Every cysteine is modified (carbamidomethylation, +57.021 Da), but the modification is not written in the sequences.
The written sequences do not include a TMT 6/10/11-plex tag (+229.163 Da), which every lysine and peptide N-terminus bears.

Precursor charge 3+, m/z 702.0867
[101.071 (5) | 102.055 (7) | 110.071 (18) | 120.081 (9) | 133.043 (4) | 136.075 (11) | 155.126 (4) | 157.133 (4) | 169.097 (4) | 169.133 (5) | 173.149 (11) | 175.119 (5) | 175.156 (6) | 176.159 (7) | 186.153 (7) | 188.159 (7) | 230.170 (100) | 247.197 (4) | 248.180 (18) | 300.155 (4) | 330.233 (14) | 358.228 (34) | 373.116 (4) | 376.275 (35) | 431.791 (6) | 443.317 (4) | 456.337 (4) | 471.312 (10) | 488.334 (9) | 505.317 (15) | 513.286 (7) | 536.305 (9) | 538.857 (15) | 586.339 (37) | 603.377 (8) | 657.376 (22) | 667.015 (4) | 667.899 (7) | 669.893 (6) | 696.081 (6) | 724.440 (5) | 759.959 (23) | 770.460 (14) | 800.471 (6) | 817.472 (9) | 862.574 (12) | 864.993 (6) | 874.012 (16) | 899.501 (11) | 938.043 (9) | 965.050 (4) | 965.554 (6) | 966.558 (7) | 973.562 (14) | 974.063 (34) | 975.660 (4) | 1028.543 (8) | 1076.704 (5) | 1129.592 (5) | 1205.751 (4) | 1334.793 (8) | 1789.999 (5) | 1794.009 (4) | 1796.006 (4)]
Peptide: QLDAIEETIKEK
Confidence in the match: near certain
Mods: only the fixed ones; Molecular formula: C85[13C]12H165N18[15N]3O29; Bond coverage: 11 of 11; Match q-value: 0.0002; Protein's organism: Mus musculus; Observed mass: 2103.238 Da
Annotation: 230.17 [cleaved tag] | 586.34 [b3] | 376.28 [y1] | 358.23 [b1] | 759.96 [y9(2+)] | 657.38 [b4] | 874.01 [y11(2+)] | 505.32 [y2] | 538.86 [y5(2+)] | 770.46 [b5] | 330.23 [a1] | 862.57 [y3] | 899.50 [b6] | 471.31 [b2] | 488.33 [y4(2+)] | 817.47 [y10(2+)] | 603.38 [y6(2+)] | 1028.54 [b7] | 1334.79 [y7] | 102.06 [immonium E] | 667.90 [y7(2+)] | 864.99 [b11(2+)] | 431.79 [y3(2+)] | 696.08 [precursor-H2O(3+)] | 800.47 [b10(2+)] | 724.44 [y8(2+)] | 1129.59 [b8] | 1076.70 [y5] | 101.07 [immonium Q] | 975.66 [y4] | 300.16 [int LDA] | 1205.75 [y6] | 443.32 [a2]

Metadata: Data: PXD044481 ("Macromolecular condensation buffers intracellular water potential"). The sample under study is from Mus musculus. Recorded for this sample: material: primary lung fibroblasts; tmt channels: control, hypoosmotic, hyperosmotic, low temperature, high temperature (duplicates) mixed in one run. Protease used: trypsin. Measured on Q Exactive (HCD).